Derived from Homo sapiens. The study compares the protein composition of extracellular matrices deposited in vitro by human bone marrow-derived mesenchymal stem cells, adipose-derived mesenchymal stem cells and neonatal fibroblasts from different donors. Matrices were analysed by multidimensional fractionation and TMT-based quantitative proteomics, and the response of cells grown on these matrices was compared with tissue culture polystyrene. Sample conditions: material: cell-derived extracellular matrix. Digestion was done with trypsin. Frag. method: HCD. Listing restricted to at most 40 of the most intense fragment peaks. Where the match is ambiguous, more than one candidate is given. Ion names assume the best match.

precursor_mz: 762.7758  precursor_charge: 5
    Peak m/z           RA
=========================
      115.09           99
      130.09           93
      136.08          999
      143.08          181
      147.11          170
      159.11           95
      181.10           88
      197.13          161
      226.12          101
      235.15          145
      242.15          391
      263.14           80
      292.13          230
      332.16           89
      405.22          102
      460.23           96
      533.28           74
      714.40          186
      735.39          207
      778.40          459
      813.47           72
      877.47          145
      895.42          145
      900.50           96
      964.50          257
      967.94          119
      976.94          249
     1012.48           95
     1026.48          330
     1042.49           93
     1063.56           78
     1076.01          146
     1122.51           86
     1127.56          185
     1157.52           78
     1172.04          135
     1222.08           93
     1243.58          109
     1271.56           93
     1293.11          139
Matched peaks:
m/z 147.11: y1
m/z 778.40: y6
m/z 877.47: y7
m/z 964.50: y8
m/z 1127.56: y9
m/z 143.08: b2
m/z 242.15: b3
m/z 405.22: b4
m/z 533.28: b5
m/z 130.09: y1-17
m/z 714.40: y6-64
m/z 813.47: y7-64
m/z 900.50: y8-64
m/z 1063.56: y9-64
m/z 115.09: a2
m/z 226.12: int QP
m/z 235.15: int VY-28
m/z 263.14: int VY
m/z 292.13: int YQ
m/z 460.23: int PQPH
m/z 136.08: immonium Y
Interpretation: AAVYQPQPHPQPPPYGHC[+57.0215]VTDSGVVYSVGM[+15.9949]QWLK [90%]
Modified residues: carbamidomethylation on C18 and oxidation on M30
Elemental formula: C173H253N45O49S2
Theoretical neutral mass: 3808.8130 Da
Matched intensity: 62%
Backbone bonds with an ion: 9 of 33
Protein: Fibronectin (FN1, P02751)
Organism: Homo sapiens
Neutral mass: 3808.843 Da
Order taken from the database: P6-V25, G29-L33